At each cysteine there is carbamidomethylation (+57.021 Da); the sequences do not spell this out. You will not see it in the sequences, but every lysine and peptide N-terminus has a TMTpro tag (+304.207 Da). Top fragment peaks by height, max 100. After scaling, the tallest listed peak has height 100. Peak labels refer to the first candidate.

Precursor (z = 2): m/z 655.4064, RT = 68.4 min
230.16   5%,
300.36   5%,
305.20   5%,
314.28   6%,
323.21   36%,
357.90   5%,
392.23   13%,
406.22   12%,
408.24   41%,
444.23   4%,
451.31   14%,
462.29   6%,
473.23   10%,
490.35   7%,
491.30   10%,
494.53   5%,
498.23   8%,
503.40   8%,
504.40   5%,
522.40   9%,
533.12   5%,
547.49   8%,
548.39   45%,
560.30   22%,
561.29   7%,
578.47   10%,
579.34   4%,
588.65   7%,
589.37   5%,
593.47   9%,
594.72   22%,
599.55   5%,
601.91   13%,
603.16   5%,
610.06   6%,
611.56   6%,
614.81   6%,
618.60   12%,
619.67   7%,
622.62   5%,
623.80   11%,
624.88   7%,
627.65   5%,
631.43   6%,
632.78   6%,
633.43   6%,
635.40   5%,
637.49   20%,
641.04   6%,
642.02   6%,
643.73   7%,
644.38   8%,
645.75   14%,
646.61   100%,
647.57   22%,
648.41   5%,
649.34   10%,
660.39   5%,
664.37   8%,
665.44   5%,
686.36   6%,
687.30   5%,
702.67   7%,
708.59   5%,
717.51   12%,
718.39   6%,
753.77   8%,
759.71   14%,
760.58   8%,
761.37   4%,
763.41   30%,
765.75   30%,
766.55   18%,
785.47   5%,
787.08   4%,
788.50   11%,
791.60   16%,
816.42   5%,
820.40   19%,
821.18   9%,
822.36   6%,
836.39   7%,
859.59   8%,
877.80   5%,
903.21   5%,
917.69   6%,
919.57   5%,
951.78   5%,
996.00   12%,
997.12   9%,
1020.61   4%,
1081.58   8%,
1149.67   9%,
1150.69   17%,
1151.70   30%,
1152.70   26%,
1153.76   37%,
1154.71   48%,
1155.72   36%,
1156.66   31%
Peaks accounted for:
y1+ 451.31
y2+ 522.40
y3+ 593.47
y4+ 664.37
y5+ 763.41
y6+ 820.40
b2+ 490.35
b3+ 547.49
b5+ 717.51
b6+ 788.50
b7+ 859.59
b2-NH3+ 473.23
a2+ 462.29
p-H2O++ 646.61
b5+ isotope 718.39
Matches:
* GQGVAAAK - almost certain
Elemental formula: C45[13C]14H102N12[15N]4O16 | Calculated mass: 1308.8011 Da | Precursor error: -2.2 ppm | Explained intensity: 21% | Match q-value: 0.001 | From protein: Coiled-coil and C2 domain-containing protein 1B (CC2D1B, Q5T0F9) | Location: 15-22 | Observed mass: 1308.798 Da

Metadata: The analysed material came from Homo sapiens. The sample: strain: HEK293A; material: cells; extract: streptavidin pulldown of biotinylated proteins; multiplexed conditions: Galphaq(Q209L)-TurboID, Galphaq(wild type)-TurboID, TurboID-CaaX control. Digestion: trypsin. These are CID spectra acquired on Orbitrap Fusion. MS2 resolution: low (0.5 m/z tolerance).